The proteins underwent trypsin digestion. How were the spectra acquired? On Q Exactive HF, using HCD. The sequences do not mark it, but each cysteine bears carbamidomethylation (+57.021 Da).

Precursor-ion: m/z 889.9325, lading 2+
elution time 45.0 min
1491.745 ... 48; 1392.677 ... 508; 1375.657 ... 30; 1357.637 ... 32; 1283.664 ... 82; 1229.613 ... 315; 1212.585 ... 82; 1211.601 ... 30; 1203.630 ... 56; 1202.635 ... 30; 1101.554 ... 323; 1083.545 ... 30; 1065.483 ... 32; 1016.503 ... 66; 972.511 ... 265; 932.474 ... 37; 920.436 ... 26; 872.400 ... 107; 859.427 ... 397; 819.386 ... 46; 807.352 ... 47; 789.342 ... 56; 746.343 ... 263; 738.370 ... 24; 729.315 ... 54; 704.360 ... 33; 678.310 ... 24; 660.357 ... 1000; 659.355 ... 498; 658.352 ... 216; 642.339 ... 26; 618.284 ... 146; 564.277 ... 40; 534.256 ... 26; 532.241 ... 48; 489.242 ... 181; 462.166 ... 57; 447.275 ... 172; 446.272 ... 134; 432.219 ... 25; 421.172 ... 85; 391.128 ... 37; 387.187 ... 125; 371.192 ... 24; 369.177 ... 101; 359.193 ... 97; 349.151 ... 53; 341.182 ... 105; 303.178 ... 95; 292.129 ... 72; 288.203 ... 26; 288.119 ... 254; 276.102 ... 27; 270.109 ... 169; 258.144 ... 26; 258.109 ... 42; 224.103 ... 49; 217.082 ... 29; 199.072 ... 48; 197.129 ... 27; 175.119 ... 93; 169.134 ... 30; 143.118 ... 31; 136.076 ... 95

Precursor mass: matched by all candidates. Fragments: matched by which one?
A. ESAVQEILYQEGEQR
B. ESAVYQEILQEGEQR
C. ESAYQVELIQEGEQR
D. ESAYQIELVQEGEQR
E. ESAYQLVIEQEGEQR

ESAVYQEILQEGEQR (B).

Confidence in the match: firm, 99%
Ions assigned:
| m/z | ion |
|---|---|
| 175.119 | y1 |
| 303.178 | y2 |
| 432.219 | y3 |
| 489.242 | y4 |
| 618.284 | y5 |
| 746.343 | y6 |
| 859.427 | y7 |
| 972.511 | y8 |
| 1101.554 | y9 |
| 1229.613 | y10 |
| 1392.677 | y11 |
| 1491.745 | y12 |
| 217.082 | b2 |
| 288.119 | b3 |
| 387.187 | b4 |
| 678.310 | b6 |
| 807.352 | b7 |
| 920.436 | b8 |
| 729.315 | y6-NH3 |
| 1083.545 | y9-H2O |
| 1211.601 | y10-H2O |
| 1212.585 | y10-NH3 |
| 1375.657 | y11-NH3 |
| 199.072 | b2-H2O |
| 270.109 | b3-H2O |
| 369.177 | b4-H2O |
| 532.241 | b5-H2O |
| 789.342 | b7-H2O |
| 1016.503 | b9-NH3 |
| 359.193 | a4 |
| 258.109 | internal-QE |
| 258.144 | internal-SAV |
| 292.129 | internal-YQ |
| 371.192 | internal-QEI |
| 421.172 | internal-YQE |
| 534.256 | internal-YQEI |
| 136.076 | Imm-Y |